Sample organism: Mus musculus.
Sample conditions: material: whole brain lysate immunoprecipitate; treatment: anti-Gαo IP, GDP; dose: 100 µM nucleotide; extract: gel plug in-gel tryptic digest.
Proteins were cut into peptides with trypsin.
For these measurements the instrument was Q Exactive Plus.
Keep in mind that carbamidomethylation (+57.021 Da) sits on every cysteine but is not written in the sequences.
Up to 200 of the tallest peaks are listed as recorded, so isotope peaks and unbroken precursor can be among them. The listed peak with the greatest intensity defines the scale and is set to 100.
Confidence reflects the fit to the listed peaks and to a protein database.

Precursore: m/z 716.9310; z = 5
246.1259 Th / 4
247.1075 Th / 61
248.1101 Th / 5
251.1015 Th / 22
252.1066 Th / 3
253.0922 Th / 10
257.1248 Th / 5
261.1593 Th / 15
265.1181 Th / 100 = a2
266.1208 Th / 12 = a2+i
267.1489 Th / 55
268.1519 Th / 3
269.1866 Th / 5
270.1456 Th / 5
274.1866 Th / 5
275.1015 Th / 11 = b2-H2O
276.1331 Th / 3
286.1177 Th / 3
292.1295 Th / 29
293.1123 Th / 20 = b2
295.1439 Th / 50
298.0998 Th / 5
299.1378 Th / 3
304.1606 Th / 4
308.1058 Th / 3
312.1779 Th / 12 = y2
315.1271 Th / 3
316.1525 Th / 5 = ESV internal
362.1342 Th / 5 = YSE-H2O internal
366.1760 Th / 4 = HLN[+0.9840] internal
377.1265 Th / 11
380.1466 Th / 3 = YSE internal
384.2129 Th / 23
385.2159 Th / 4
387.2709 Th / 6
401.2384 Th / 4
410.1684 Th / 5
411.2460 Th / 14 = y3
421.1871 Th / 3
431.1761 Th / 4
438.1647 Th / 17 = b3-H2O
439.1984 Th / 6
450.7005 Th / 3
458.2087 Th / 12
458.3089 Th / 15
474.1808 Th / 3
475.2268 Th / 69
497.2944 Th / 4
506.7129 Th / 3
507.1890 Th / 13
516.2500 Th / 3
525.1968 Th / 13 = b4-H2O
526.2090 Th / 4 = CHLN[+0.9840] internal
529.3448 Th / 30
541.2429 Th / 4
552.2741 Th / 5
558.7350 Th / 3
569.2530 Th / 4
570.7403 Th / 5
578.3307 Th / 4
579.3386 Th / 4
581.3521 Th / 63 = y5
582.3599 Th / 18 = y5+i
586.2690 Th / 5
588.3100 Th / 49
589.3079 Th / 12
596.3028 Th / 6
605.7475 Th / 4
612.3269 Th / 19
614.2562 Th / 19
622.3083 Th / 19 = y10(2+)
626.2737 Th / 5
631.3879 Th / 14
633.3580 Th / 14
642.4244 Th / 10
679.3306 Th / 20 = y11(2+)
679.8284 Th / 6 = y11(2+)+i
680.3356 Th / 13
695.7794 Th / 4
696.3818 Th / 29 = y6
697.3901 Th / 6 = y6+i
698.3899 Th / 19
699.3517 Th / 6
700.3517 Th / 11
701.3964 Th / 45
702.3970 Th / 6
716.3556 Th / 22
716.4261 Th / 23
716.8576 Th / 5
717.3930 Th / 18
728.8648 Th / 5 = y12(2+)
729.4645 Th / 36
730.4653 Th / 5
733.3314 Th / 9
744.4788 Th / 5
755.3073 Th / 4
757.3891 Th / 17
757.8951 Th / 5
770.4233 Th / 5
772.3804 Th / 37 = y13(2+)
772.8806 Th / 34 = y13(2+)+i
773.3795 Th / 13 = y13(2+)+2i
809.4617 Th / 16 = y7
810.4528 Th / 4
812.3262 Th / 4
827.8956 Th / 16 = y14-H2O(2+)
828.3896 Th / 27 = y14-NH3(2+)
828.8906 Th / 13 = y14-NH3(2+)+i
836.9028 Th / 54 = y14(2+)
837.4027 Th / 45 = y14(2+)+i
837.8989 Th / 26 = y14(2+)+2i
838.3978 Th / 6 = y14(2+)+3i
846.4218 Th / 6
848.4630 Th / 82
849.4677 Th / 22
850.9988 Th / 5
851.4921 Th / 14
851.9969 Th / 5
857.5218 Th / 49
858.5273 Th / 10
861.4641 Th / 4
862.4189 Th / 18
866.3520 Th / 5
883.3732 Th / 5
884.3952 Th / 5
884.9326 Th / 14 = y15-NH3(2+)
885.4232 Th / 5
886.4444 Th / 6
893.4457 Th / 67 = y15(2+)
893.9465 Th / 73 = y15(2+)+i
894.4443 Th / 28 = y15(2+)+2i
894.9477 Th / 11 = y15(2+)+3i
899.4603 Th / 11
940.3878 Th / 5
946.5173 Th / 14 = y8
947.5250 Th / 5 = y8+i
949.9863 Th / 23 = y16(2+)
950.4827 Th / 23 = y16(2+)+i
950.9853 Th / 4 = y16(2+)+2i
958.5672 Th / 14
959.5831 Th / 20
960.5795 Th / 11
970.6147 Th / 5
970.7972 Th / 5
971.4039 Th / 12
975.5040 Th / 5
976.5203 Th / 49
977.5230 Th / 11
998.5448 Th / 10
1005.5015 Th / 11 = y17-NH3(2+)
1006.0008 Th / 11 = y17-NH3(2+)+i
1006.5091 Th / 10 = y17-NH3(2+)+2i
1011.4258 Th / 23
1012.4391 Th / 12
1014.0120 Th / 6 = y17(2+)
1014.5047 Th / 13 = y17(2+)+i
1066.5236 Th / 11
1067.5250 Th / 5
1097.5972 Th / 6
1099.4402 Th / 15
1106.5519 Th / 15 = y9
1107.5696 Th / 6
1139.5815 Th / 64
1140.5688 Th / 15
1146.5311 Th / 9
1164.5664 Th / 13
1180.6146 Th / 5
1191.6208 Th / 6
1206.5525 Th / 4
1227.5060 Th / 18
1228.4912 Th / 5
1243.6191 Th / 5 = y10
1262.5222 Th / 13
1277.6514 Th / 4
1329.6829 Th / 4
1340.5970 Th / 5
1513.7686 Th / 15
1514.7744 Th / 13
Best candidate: EYYSEADASHCIQQILESVNHCHLN[+0.9840]GIVHR
How sure: 99%
Also possible: -
Molecular formula: C152H230N46O51S2
Theoretical neutral mass: 3579.6260 Da
Error: -2.0 ppm
Explained intensity: 38%
Bonds covered: 16 of 29
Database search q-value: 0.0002
From protein: Calcium/calmodulin-dependent protein kinase type II subunit delta (Camk2d, Q6PHZ2)
Species: Mus musculus
Neutral mass: 3579.619 Da
Order not shown by the fragments: E1-Y2, Y3-Q13, G26-I27, H29-R30